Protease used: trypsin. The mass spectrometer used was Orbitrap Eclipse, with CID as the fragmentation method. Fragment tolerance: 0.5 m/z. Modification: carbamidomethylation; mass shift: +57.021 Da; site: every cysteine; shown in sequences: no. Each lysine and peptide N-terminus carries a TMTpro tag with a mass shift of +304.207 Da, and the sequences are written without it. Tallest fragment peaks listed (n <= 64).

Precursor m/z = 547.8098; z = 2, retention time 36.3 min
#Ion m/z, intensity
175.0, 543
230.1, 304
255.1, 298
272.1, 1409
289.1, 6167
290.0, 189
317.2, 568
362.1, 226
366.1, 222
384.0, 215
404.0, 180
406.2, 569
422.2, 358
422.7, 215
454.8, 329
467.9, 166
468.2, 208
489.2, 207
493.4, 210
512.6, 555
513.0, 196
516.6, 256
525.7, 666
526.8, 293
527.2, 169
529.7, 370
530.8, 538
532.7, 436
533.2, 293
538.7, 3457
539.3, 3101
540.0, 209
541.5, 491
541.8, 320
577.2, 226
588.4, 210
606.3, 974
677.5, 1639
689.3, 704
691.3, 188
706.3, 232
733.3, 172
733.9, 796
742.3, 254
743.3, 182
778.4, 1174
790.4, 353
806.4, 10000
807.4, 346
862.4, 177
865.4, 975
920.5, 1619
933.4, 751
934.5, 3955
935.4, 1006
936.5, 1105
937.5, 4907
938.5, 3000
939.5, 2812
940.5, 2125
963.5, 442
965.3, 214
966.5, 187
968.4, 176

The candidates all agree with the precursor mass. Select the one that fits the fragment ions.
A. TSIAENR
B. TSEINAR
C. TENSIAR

A fits best. The matched b and y ions number 10 for A, 5 for B and 4 for C.

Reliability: 0.99
Ion assignments:
175.0,y1
289.1,y2
489.2,y4
689.3,y6
406.2,b1
493.4,b2
606.3,b3
677.5,b4
806.4,b5
920.5,b6
272.1,y2-17
588.4,b3-18
778.4,a5
538.7,prec-18^2
807.4,b5+i